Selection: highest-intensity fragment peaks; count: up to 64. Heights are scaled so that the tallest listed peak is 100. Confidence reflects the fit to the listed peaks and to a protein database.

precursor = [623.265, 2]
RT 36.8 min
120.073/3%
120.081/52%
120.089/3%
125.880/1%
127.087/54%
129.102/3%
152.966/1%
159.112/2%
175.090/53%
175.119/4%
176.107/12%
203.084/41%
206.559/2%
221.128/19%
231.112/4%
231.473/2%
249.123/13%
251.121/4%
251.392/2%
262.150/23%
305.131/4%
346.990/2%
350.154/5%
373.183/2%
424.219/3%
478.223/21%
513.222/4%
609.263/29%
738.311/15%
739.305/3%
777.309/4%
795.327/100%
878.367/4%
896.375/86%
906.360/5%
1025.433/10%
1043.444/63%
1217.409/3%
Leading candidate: AMFTGEMSESR
Estimated probability: 99%
Next best: nothing close
Mods: none
Molecular formula: C50H80N14O19S2
Species: Homo sapiens
Precursor neutral mass: 1244.515 Da
Residues the ladder does not order: A1-M2, S8-E9
Marked peaks:
120.081,imm(F)
175.090,a2
175.119,y1
203.084,b2
221.128,internal FT-28
231.112,internal FT-18
249.123,internal FT
262.150,y2
305.131,y5^2+
350.154,b3
373.183,y3-18
478.223,y4
513.222,y9-18^2+
609.263,y5
738.311,y6
777.309,y7-18
795.327,y7
878.367,y8-18
896.375,y8
1025.433,y9-18
1043.444,y9

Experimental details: Source species: Homo sapiens. Peptides were fragmented with HCD.